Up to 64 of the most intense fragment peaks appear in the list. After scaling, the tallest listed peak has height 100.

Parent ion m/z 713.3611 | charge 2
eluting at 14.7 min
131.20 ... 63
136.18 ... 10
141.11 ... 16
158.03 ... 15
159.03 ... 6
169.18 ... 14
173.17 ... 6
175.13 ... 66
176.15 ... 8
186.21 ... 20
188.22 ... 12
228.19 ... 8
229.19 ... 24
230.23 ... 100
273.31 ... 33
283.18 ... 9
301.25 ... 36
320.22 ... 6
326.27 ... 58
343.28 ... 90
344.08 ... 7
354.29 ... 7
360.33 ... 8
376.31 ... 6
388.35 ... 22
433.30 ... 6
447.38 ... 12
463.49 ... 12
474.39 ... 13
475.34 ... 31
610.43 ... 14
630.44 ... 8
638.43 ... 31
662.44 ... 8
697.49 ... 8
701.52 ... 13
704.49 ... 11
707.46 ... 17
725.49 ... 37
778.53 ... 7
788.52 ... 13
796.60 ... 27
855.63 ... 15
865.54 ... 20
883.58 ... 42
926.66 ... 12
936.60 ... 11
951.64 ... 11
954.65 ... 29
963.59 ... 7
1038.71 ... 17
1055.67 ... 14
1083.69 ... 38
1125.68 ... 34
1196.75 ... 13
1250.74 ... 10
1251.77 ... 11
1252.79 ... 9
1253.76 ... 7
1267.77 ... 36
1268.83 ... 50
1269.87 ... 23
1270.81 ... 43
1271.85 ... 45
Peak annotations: 376.31 y(1), 433.30 y(6)++, 463.49 y(2), 474.39 b(2), 662.44 b(4), 704.49 precursor-H2O++, 865.54 y(6), 963.59 b(7)
Peptide: (+229.16)-EDSTADDSK(+229.16) (55%)

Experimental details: Source species: Homo sapiens. Proteolytic enzyme: trypsin. Instrument: Orbitrap Fusion, HCD. Expect fragment mass errors of up to 0.5 m/z.